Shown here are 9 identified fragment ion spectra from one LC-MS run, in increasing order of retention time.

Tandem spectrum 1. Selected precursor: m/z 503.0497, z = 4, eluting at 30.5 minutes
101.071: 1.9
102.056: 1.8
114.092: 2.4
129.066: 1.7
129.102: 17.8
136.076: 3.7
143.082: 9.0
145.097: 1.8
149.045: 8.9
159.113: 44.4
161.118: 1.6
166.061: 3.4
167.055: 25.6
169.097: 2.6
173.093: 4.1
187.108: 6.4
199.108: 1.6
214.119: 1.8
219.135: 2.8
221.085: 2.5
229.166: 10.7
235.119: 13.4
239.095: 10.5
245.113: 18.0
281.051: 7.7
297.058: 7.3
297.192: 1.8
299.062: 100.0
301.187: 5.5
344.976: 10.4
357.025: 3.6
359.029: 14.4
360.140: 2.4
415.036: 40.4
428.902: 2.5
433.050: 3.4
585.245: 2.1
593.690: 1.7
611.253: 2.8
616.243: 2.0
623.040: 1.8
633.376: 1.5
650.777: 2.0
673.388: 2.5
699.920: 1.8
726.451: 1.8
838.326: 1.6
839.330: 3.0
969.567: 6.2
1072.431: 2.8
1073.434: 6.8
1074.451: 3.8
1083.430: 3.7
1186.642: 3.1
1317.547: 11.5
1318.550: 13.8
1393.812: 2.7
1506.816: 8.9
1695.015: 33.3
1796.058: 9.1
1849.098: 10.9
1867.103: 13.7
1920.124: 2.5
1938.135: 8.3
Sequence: AAATPAKKTVTPAKAVTTPGK [90%]
Order not shown by the fragments: P5-K7, K8-T11, P12-K14, A15-T18, P19-K21
Ion assignments: y17 = 1695.015, y1-H2O = 129.102, y19 = 1867.103, y19-H2O = 1849.098, y18 = 1796.058, b2 = 143.082, y20 = 1938.135, y2-NH3 = 187.108, y10 = 969.567, y3 = 301.187, y20-H2O = 1920.124, y7 = 673.388, PAK internal = 297.192, y19^3 = 623.040, y14^2 = 699.920, b3 = 214.119

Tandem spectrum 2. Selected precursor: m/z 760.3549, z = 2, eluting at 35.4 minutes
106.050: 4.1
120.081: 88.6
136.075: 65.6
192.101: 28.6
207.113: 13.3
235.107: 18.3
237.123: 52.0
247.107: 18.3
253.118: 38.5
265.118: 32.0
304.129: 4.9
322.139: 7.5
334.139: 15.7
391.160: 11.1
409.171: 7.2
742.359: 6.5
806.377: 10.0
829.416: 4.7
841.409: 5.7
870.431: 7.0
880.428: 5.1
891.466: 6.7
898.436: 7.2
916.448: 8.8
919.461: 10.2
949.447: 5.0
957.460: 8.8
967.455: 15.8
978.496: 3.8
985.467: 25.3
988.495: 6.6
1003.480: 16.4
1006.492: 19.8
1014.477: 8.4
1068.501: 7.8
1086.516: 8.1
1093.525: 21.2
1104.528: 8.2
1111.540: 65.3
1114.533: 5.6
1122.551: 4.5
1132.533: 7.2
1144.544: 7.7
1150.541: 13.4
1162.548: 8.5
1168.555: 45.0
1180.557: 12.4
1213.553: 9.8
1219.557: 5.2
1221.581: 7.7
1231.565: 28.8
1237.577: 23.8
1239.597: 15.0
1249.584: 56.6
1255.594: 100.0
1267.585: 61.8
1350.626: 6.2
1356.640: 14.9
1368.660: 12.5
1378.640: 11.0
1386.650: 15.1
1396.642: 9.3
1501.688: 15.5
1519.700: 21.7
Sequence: YTSGPGSRISSSSFS [99%]
Order not shown by the fragments: none
Ion assignments: y13 = 1255.594, imm(F) = 120.081, imm(Y) = 136.075, y11 = 1111.540, b13 = 1267.585, b13-H2O = 1249.584, a2 = 237.123, y12 = 1168.555, y2 = 253.118, b2 = 265.118, y13-H2O = 1237.577, p = 1519.700, b11 = 1093.525, b10 = 1006.492, y2-H2O = 235.107, b2-H2O = 247.107, b3-H2O = 334.139, a13 = 1239.597, y14 = 1356.640, y12-H2O = 1150.541, b12 = 1180.557, b4-H2O = 391.160, b9 = 919.461, b8 = 806.377, b14-H2O = 1396.642, y9 = 957.460, b12-H2O = 1162.548, y10 = 1014.477, y3-H2O = 322.139, b4 = 409.171, y8 = 870.431, a9 = 891.466, y1 = 106.050, a10 = 978.496

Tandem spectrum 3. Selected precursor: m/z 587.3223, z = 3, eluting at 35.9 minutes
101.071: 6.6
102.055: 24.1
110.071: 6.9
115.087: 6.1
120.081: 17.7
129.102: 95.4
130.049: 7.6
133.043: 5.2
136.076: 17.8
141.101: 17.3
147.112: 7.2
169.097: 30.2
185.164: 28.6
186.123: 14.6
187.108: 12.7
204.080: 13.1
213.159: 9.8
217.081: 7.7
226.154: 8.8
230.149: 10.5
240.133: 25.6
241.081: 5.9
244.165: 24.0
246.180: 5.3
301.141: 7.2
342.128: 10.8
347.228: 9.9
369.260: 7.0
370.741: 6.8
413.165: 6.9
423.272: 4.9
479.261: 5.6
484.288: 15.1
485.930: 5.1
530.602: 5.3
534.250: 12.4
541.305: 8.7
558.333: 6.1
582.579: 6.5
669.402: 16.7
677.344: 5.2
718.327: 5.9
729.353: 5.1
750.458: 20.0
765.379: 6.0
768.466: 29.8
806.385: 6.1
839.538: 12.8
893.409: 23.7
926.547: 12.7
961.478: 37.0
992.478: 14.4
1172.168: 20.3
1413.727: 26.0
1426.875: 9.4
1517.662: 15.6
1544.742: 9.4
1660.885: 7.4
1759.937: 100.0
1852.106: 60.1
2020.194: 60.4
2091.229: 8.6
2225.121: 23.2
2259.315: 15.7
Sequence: RIVDGKVVSETNDTKV [99%]
Order not shown by the fragments: R1-V3, T11-D13, K15-V16
Ion assignments: p = 1759.937, b7 = 768.466, b13 = 1413.727, imm(E) = 102.055, y8 = 893.409, b7-H2O = 750.458, b6 = 669.402, b4 = 484.288, y9 = 992.478, y3 = 347.228, b5 = 541.305, b3 = 369.260, y7 = 806.385, y2 = 246.180, y6 = 677.344

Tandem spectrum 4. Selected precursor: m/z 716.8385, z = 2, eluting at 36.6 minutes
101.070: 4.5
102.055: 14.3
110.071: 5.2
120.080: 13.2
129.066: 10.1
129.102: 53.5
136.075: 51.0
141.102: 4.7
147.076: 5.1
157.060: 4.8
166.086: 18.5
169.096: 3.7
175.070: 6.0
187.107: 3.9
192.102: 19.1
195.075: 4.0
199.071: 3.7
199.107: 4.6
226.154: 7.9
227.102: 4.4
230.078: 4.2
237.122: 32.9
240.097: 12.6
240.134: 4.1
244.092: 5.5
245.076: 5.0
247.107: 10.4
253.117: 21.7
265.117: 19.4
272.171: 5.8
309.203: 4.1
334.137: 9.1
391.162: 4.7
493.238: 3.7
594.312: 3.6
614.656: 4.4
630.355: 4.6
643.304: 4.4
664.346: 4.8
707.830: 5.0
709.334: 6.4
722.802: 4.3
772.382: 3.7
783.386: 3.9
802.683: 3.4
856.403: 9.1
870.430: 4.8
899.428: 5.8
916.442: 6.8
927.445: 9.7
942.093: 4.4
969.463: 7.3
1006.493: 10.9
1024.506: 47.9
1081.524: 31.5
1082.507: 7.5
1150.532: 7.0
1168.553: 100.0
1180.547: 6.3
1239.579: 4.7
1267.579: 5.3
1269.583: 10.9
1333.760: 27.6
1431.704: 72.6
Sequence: YTSGPGSRISSSSF [99%]
Order not shown by the fragments: R8-S10
Ion assignments: y12 = 1168.553, imm(Y) = 136.075, y10 = 1024.506, a2 = 237.122, y11 = 1081.524, y2 = 253.117, b2 = 265.117, y1 = 166.086, imm(F) = 120.080, b10 = 1006.493, y13 = 1269.583, b2-H2O = 247.107, y9 = 927.445, b3-H2O = 334.137, y12-H2O = 1150.532, b12 = 1180.547, SS internal = 175.070, b13 = 1267.579, SS-CO internal = 147.076, p-H2O^2 = 707.830, y8 = 870.430, SS-H2O internal = 157.060, b4-H2O = 391.162, y7 = 783.386

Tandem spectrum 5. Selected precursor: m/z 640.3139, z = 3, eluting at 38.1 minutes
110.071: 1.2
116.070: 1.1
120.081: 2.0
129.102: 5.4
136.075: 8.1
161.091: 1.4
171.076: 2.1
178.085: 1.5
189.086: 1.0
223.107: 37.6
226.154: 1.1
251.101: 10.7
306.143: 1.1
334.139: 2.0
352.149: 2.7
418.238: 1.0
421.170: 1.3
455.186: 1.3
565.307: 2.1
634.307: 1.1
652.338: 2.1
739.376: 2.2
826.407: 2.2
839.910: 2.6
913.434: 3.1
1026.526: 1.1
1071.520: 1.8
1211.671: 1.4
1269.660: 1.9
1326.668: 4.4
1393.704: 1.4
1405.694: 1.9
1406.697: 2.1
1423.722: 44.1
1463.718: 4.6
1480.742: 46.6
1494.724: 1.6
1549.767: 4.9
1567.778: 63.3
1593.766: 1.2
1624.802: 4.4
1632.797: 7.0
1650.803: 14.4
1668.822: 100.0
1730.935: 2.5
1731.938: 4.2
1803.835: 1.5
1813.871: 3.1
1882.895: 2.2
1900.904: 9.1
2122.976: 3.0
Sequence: SYTSGPGSRISSSSFSRVG [99%]
Order not shown by the fragments: S1-Y2, S8-R9, S16-G19
Ion assignments: y17 = 1668.822, y16 = 1567.778, y15 = 1480.742, y14 = 1423.722, a2 = 223.107, y17-H2O = 1650.803, b2 = 251.101, imm(Y) = 136.075, y16-H2O = 1549.767, y15-NH3 = 1463.718, y13 = 1326.668, y18-H2O = 1813.871, y9 = 913.434, b3 = 352.149, y7 = 739.376, y8 = 826.407, TS-H2O internal = 171.076, y14-NH3 = 1406.697, y6 = 652.338, y5 = 565.307, b3-H2O = 334.139, imm(F) = 120.081, y12 = 1269.660, TS-CO internal = 161.091, b4-H2O = 421.170, y10 = 1026.526, TS internal = 189.086, y4 = 418.238

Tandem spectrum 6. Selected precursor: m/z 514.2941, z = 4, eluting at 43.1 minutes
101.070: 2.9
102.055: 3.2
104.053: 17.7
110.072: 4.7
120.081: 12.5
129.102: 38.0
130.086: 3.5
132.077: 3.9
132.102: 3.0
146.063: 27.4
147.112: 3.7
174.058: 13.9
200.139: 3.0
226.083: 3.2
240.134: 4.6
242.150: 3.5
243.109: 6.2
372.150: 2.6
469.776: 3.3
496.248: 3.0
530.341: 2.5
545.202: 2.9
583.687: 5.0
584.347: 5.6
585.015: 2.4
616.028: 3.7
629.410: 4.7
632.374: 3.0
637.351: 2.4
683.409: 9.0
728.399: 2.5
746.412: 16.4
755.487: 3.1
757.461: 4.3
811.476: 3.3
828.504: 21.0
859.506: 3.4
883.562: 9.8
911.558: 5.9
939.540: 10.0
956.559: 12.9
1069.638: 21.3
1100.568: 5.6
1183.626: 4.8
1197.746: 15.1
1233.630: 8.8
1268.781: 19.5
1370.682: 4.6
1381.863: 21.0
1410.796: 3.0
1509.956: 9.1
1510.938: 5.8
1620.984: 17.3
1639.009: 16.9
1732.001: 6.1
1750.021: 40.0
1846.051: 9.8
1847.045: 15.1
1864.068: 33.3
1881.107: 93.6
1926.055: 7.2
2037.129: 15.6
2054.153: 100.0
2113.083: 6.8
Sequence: (+42.01)-MNQEKLAKLQAQVRIGGK [99%]
Order not shown by the fragments: N2-Q3, R14-G17
Ion assignments: p = 2054.153, y17 = 1881.107, y16-NH3 = 1750.021, y1-H2O = 129.102, y17-NH3 = 1864.068, a1 = 146.063, y10 = 1069.638, y13 = 1381.863, y8 = 828.504, y12 = 1268.781, imm(M) = 104.053, y15-H2O = 1620.984, y15 = 1639.009, y11 = 1197.746, b1 = 174.058, y9 = 956.559, y9-NH3 = 939.540, y14 = 1509.956, NQ internal = 243.109, y6 = 629.410, y7 = 757.461, y1 = 147.112, y1-NH3 = 130.086, LQ internal = 242.150, y8-NH3 = 811.476, imm(E) = 102.055, y14^2 = 755.487, AK internal = 200.139, b4 = 545.202, imm(Q) = 101.070, NQE internal = 372.150, y5 = 530.341

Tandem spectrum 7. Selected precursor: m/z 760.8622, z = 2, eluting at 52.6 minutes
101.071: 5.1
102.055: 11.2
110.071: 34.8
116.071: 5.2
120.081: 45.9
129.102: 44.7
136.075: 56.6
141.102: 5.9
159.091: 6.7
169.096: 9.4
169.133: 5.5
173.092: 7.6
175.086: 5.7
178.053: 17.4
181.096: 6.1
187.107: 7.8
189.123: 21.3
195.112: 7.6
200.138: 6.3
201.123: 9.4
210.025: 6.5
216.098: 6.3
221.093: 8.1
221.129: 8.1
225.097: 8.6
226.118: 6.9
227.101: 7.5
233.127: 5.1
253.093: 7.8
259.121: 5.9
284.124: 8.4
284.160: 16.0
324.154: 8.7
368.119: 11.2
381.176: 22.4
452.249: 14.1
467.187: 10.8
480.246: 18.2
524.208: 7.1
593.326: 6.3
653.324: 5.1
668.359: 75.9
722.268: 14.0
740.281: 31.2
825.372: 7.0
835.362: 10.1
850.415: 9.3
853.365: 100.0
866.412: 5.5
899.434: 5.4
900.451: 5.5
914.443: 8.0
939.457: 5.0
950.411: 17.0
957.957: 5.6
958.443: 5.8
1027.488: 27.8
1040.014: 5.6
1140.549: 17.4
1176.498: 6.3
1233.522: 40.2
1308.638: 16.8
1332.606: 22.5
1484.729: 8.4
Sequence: DHDVGSELPPEGVLG [99%]
Order not shown by the fragments: D1-H2, S6-E7, P10-G12, L14-G15
Ion assignments: b8 = 853.365, y7 = 668.359, b12 = 1233.522, imm(H) = 110.071, b7 = 740.281, b13 = 1332.606, PPEG internal = 381.176, y2 = 189.123, PPEGV internal = 480.246, b9 = 950.411, b7-H2O = 722.268, imm(E) = 102.055, b3 = 368.119, b4 = 467.187, b8-H2O = 835.362, PPE internal = 324.154, a2 = 225.097, PEG internal = 284.124, b2 = 253.093, PP internal = 195.112, PE internal = 227.101, b5 = 524.208, a8 = 825.372, PPEGVL internal = 593.326

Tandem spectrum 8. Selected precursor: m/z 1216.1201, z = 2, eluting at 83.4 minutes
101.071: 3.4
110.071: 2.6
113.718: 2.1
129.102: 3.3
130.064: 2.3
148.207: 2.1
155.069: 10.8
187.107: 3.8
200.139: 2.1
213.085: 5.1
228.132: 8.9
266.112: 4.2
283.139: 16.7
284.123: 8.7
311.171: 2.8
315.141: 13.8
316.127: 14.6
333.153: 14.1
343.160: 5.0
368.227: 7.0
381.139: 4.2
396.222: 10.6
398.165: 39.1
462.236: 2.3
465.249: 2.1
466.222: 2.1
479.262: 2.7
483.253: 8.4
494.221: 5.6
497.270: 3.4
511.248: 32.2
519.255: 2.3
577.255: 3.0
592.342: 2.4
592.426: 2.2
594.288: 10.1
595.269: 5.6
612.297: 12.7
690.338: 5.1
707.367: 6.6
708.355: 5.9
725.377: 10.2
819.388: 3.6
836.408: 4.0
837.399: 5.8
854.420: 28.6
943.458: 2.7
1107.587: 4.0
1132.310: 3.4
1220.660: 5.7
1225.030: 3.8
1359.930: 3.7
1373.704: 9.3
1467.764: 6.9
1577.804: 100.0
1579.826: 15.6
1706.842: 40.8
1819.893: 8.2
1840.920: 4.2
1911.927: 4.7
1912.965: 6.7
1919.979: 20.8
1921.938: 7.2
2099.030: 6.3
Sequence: DPANITLEPMEIRTFLASVQW [99%]
Order not shown by the fragments: D1-P2, P9-E11, R13-A17, S18-V19, Q20-W21
Ion assignments: y13 = 1577.804, y14 = 1706.842, b4 = 398.165, b5 = 511.248, b8 = 854.420, PAN internal = 283.139, y2-NH3 = 316.127, y2 = 333.153, y2-H2O = 315.141, b6 = 612.297, PANI internal = 396.222, b7 = 725.377, b6-H2O = 594.288, NI internal = 228.132, b3 = 284.123, a5 = 483.253, b17 = 1912.965, b7-H2O = 707.367, b7-NH3 = 708.355, b8-NH3 = 837.399, y10 = 1220.660, b6-NH3 = 595.269, b5-NH3 = 494.221, b2 = 213.085, b3-H2O = 266.112, b4-NH3 = 381.139, y9 = 1107.587, b8-H2O = 836.408, SV internal = 187.107, PANIT internal = 497.270, imm(Q) = 101.071, y4 = 519.255, NI-CO internal = 200.139

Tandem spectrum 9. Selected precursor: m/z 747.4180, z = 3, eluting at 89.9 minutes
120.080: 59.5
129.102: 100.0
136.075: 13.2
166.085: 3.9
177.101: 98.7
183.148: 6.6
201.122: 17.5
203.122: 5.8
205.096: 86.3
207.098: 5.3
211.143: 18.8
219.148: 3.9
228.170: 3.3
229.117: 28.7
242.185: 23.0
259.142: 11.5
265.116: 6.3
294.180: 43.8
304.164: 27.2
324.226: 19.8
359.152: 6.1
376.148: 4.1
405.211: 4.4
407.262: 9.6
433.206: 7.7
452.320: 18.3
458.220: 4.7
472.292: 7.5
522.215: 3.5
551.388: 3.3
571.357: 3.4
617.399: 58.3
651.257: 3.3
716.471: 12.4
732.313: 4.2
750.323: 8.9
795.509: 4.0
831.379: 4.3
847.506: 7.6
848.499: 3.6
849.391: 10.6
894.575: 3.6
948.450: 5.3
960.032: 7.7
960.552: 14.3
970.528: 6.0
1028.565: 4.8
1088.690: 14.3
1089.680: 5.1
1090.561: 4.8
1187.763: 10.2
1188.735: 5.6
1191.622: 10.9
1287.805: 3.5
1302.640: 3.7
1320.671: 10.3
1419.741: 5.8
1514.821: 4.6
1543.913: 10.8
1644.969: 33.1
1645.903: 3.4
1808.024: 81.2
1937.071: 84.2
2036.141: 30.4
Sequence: GFVEYTEQVVKLMVPLLKF [99%]
Order not shown by the fragments: G1-F2, E7-V10, K11-L12, P15-L16
Ion assignments: a2 = 177.101, b2 = 205.096, y16 = 1937.071, y15 = 1808.024, imm(F) = 120.080, y5 = 617.399, y2 = 294.180, y14 = 1644.969, y17 = 2036.141, VE internal = 229.117, b3 = 304.164, KL internal = 242.185, PLL internal = 324.226, PL internal = 211.143, PLLK internal = 452.320, VE-CO internal = 201.122, y9 = 1088.690, imm(Y) = 136.075, y6 = 716.471, y13 = 1543.913, y3 = 407.262, y16-H2O^2 = 960.032, b4 = 433.206, y7 = 847.506, VKLM internal = 472.292, PL-CO internal = 183.148, YT internal = 265.116, TEQ internal = 359.152, TEQV internal = 458.220, a4 = 405.211, y1 = 166.085, YTEQ internal = 522.215, VK internal = 228.170

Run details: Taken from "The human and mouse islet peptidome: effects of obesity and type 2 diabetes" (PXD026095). Species in the dataset: Homo sapiens and Mus musculus. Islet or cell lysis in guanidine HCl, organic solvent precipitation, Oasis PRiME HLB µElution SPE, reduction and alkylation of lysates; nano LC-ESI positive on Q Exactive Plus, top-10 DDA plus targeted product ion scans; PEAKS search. The analysis was done without digesting the sample with a protease.